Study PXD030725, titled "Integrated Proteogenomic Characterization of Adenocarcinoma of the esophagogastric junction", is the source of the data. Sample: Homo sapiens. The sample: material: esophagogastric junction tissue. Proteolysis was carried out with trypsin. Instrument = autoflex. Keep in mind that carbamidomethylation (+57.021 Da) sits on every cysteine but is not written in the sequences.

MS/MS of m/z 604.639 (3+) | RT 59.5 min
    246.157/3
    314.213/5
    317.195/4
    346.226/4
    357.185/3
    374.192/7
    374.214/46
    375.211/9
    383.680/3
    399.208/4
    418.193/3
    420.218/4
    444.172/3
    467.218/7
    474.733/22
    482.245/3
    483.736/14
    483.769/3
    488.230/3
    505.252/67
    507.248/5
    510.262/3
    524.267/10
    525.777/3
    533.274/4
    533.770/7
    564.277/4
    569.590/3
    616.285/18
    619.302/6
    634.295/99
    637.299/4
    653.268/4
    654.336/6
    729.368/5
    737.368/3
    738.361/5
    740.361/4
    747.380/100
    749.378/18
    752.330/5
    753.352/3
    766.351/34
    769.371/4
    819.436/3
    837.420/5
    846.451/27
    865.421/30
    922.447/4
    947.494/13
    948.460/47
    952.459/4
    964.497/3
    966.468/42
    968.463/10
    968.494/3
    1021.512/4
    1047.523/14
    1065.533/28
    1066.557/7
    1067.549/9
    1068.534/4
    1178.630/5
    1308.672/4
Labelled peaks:
mz,ion
246.16,y2
317.20,y3
374.21,y4
505.25,y5
634.30,y6
747.38,y7
374.19,y7^2
846.45,y8
947.49,y9
467.22,b4
564.28,b5
766.35,b7
383.68,b7^2
865.42,b8
966.47,b9
483.74,b9^2
1065.53,b10
533.27,b10^2
1178.63,b11
654.34,b12^2
357.19,y4-17
488.23,y5-17
616.29,y6-18
729.37,y7-18
948.46,b9-18
474.73,b9-18^2
1047.52,b10-18
524.27,b10-18^2
738.36,a7
837.42,a8
399.21,internal-PAMV
Candidate: LDTHPAMVTVLEMGAAR, probability 99%
Modifications: none
Elemental formula: C77H130N22O24S2
Explained intensity: 81%
Backbone bonds with an ion: 11 of 16
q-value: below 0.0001
Protein match: Heat shock protein 75 kDa, mitochondrial (TRAP1, Q12931)
Location: 603-619
Taxon: Homo sapiens
Neutral mass: 1810.895 Da